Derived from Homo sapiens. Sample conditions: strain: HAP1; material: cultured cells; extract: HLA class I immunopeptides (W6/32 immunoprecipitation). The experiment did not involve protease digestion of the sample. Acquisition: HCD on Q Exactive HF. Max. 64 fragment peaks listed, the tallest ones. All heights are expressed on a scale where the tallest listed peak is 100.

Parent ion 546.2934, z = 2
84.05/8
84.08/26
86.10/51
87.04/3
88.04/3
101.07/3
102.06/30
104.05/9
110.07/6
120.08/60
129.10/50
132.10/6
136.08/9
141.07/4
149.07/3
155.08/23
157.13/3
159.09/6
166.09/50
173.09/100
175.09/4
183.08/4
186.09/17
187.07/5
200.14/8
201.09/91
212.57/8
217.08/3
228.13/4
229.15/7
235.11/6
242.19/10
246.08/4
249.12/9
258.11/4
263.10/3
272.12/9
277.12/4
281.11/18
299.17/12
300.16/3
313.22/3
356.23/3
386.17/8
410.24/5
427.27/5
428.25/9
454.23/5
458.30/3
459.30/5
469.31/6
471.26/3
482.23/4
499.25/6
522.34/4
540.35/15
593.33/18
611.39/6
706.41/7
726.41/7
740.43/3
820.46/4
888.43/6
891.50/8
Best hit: AEANIKIADF
Confidence in the match: very high
Next best: none
PTMs: none
Share of listed intensity explained: 72%
Bond coverage: 7 of 9
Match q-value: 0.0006
Protein: MAP/microtubule affinity-regulating kinase 4 (MARK4, Q96L34)
Protein positions: 191-200
Species: Homo sapiens
Measured neutral mass: 1090.572 Da
Peak annotations: 166.09 = y1 | 281.11 = y2 | 593.33 = y5 | 706.41 = y6 | 820.46 = y7 | 891.50 = y8 | 201.09 = b2 | 272.12 = b3 | 386.17 = b4 | 499.25 = b5 | 740.43 = b7 | 263.10 = y2-H2O | 183.08 = b2-H2O | 482.23 = b5-NH3 | 173.09 = a2 | 471.26 = a5 | 186.09 = int(AN) | 187.07 = int(AD) | 200.14 = int(NI-CO) | 228.13 = int(NI) | 242.19 = int(IK) | 299.17 = int(ANI) | 300.16 = int(IAD) | 313.22 = int(KIA) | 356.23 = int(NIK) | 427.27 = int(ANIK) | 428.25 = int(KIAD) | 469.31 = int(NIKI) | 84.05 = imm(E-H2O) | 84.08 = imm(K-NH3) | 86.10 = imm(L/I) | 88.04 = imm(D) | 102.06 = imm(E) | 120.08 = imm(F)